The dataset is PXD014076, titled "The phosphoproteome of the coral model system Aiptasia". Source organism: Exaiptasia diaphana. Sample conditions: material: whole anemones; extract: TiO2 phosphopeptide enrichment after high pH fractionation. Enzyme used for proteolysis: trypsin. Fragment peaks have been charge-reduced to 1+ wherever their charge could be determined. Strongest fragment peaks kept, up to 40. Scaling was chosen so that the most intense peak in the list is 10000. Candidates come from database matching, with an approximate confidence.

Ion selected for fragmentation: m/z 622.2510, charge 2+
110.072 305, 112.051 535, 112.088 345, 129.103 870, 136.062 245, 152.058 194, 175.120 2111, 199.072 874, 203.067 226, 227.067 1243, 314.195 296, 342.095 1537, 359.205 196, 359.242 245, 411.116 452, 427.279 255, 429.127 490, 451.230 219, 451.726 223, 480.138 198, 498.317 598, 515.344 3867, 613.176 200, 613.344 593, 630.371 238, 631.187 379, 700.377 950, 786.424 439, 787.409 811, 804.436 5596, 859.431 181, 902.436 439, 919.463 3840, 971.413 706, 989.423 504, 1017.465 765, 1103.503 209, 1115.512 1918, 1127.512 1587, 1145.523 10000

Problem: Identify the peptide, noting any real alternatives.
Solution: {"[Acetyl]-S[Phospho]DDSSDALRR": "99%"}

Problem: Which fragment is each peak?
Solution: 112.088: imm. R-17, 175.120: y1, 203.067: int(DS), 227.067: b2-98, 314.195: y2-17, 342.095: b3-98, 359.205: y6^2+, 427.279: y3-17, 429.127: b4-98, 451.230: y8-18^2+, 451.726: y8-17^2+, 498.317: y4-17, 515.344: y4, 613.344: y5-17, 630.371: y5, 631.187: b6-98, 700.377: y6-17, 786.424: y7-18, 787.409: y7-17, 804.436: y7, 902.436: y8-17, 919.463: y8, 971.413: b9-98, 1017.465: y9-17

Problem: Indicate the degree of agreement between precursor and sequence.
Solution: The computed m/z is 622.2512; the error is therefore -0.3 ppm.